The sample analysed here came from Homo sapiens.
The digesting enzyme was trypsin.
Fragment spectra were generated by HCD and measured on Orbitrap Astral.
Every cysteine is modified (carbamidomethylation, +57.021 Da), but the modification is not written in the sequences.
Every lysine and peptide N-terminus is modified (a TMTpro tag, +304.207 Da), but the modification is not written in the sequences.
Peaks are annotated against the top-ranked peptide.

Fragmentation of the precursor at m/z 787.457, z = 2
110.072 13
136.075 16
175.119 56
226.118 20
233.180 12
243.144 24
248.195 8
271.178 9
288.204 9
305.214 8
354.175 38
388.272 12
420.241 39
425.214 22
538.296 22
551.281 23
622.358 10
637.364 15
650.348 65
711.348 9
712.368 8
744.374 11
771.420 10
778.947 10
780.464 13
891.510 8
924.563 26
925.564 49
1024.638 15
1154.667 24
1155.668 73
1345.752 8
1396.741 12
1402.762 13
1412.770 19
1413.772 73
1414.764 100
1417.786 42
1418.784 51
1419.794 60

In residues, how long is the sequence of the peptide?
Length: 11 residues.

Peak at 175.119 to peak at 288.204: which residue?
Gap 113.085: leucine or isoleucine (L/I), residue mass 113.084.

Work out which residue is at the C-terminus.
The residue is arginine (R).

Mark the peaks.
mz,ion
175.119,y1
288.204,y2
924.563,y8
1154.667,y10
420.241,b1
551.281,b2
650.348,b3
271.178,y2-NH3
622.358,a3
778.947,p-NH3++
354.175,int(PQQ)
425.214,int(PQQA)
538.296,int(PQQAL)
637.364,int(PQQALV)
305.214,whole tag

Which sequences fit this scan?
N(deam)MVPQQALVIR
Reliability: confident

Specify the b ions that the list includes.
b1, b2 and b3.

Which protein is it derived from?
Sodium/potassium-transporting ATPase subunit alpha-1 (ATP1A1, P05023), residues 163 to 173 (shared; other genes: 3).